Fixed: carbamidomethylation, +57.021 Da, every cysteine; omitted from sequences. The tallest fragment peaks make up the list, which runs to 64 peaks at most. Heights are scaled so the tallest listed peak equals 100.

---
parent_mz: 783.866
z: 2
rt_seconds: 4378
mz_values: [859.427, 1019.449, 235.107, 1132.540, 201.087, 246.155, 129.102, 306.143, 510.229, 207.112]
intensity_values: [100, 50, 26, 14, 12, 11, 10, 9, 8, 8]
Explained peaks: y2 +AR at 246.155 | y8 at 859.427 | y9 +C at 1019.449 | y9²⁺ at 510.229 | y10 +L at 1132.540 | b2 +YA at 235.107 | b3 +A at 306.143 | a2 at 207.112 | int AE at 201.087
Candidate: YAAELCPSSVQDAR, probability 90%
Chemical formula: C65H103N19O24S; Explained intensity: 96%; Bonds covered: 6 of 13; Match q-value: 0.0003; Order not fixed by the main ion series: Y1-A2, P7-D12, A13-R14

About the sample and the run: The proteins underwent trypsin digestion. Mass spectrometer: Q Exactive.